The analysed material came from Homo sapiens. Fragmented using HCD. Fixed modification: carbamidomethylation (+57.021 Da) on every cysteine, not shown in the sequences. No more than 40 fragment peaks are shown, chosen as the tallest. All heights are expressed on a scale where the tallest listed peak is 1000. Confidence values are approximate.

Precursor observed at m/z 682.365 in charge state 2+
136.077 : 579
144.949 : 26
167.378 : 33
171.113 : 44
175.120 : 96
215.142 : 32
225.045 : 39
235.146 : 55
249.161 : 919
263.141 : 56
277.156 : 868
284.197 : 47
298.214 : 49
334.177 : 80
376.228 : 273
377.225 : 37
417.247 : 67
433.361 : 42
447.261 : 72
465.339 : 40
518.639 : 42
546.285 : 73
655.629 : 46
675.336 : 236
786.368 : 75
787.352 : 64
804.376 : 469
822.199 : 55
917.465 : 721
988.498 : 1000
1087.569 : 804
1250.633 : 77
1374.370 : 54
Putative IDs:
1) IYVALEEEIER [almost certain]
Monoisotopic mass: 1362.7031 Da
Explained intensity: 93%
Bond coverage: 9 of 10
Protein: Heme oxygenase 1 (HMOX1, P09601)
Residues: 57-67
Order taken from the database: I9-E10
Peak labels: y1 = 175.120, y3 = 417.247, y4 = 546.285, y5 = 675.336, y6 = 804.376, y7 = 917.465, y8 = 988.498, y9 = 1087.569, y10 = 1250.633, b2 = 277.156, b3 = 376.228, b4 = 447.261, y6-18 = 786.368, y6-17 = 787.352, a2 = 249.161, int(VA) = 171.113, int(YV-28) = 235.146, int(YV) = 263.141, int(VAL) = 284.197, int(YVA) = 334.177, immonium Y = 136.077